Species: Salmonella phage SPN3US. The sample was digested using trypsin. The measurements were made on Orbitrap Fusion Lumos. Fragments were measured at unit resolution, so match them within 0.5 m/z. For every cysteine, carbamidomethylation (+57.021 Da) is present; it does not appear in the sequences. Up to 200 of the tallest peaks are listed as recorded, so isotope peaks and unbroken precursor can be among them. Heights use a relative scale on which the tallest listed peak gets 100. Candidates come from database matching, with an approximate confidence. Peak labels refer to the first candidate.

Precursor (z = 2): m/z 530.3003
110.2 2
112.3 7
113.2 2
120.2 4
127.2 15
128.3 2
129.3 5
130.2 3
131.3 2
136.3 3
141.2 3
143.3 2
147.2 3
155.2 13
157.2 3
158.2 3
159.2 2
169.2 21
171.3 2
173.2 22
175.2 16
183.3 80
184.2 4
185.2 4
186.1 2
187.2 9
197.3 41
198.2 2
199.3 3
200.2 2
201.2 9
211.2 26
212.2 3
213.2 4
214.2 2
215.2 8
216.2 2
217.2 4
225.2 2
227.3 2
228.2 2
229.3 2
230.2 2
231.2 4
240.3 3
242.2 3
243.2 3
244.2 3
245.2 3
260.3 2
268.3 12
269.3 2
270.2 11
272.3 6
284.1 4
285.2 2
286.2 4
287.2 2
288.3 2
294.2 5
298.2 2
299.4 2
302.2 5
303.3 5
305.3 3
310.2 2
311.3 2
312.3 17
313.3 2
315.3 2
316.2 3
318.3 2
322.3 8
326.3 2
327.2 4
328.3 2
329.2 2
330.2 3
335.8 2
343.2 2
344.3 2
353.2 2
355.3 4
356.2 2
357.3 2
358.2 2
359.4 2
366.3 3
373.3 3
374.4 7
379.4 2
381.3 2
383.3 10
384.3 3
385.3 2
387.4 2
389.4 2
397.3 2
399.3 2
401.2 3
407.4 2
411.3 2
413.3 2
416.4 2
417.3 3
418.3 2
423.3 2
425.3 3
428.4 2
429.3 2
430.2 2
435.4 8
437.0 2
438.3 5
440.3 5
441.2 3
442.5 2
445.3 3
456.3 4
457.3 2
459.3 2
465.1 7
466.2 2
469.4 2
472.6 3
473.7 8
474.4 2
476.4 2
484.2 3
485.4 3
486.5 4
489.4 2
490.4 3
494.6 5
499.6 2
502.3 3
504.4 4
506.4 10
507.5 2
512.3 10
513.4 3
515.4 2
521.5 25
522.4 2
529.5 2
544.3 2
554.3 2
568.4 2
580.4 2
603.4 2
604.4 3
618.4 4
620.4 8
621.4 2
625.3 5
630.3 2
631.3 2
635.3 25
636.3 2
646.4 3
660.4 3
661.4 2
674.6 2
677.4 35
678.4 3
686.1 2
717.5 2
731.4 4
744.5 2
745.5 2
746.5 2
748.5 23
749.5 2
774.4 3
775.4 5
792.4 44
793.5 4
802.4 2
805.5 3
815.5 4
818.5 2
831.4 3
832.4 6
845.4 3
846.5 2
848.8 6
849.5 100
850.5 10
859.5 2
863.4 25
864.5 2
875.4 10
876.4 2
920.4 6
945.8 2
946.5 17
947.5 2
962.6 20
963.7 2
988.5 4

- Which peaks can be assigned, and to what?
  120.2 → immonium F
157.2 → y1-H2O
175.2 → y1
183.3 → a2
211.2 → b2
286.2 → y2-NH3
294.2 → b3-H2O
303.3 → y2
312.3 → b3
618.4 → y5-NH3
635.3 → y5
636.3 → y5 13C
748.5 → y6
749.5 → y6 13C
849.5 → y7
850.5 → y7 13C
962.6 → y8
963.7 → y8 13C

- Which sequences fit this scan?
  PITLNFAQR
Probability correct: 0.99
Close rivals: none

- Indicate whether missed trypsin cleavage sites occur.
  Missed sites: 0.

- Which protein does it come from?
  Putative virion structural protein 16 (SPN3US_0150, G5DEP3), residues 2 to 10.